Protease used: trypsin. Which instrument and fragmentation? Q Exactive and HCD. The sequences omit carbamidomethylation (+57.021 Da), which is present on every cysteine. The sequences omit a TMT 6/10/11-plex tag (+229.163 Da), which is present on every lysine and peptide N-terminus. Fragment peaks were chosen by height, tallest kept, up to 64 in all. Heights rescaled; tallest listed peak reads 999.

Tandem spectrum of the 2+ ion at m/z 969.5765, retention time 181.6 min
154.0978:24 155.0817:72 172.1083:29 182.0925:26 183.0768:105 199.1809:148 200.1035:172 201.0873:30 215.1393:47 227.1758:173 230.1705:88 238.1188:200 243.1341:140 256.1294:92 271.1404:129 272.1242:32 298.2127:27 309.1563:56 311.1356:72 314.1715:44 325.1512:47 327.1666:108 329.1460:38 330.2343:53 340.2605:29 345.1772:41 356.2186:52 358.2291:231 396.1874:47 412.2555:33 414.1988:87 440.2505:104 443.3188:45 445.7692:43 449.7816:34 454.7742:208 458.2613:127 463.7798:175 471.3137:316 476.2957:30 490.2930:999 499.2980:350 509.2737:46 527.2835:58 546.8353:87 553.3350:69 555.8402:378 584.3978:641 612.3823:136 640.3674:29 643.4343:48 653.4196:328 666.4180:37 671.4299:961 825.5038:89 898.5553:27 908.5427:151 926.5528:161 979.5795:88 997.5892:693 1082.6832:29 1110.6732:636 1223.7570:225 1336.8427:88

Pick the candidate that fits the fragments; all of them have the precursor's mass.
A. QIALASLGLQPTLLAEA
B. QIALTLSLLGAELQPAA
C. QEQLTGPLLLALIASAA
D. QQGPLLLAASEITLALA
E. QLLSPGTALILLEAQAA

It's E: QLLSPGTALILLEAQAA.

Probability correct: 0.99
Fragment assignments: 671.4299 (b4), 997.5892 (b8), 584.3978 (b3), 1110.6732 (b9), 653.4196 (b4-H2O), 471.3137 (b2), 358.2291 (b1), 1223.7570 (b10), 238.1188 (PGT-H2O internal), 227.1758 (LL internal), 200.1035 (AQ internal), 926.5528 (b7), 908.5427 (b7-H2O), 199.1809 (LL-CO internal), 243.1341 (LE internal), 271.1404 (y3-H2O), 327.1666 (PGTA internal), 183.0768 (EA-H2O internal), 440.2505 (PGTAL internal), 256.1294 (PGT internal), 825.5038 (b6), 1336.8427 (b11), 979.5795 (b8-H2O), 230.1705 (whole tag), 311.1356 (EAQ-H2O internal), 155.0817 (PG internal), 553.3350 (PGTALI internal), 330.2343 (a1), 356.2186 (LLE internal), 643.4343 (a4), 215.1393 (LE-CO internal), 443.3188 (a2), 314.1715 (LEA internal), 329.1460 (EAQ internal), 272.1242 (y3-NH3), 201.0873 (EA internal), 172.1083 (AQ-CO internal), 1082.6832 (a9), 340.2605 (LIL internal), 898.5553 (a7), 298.2127 (ALI internal)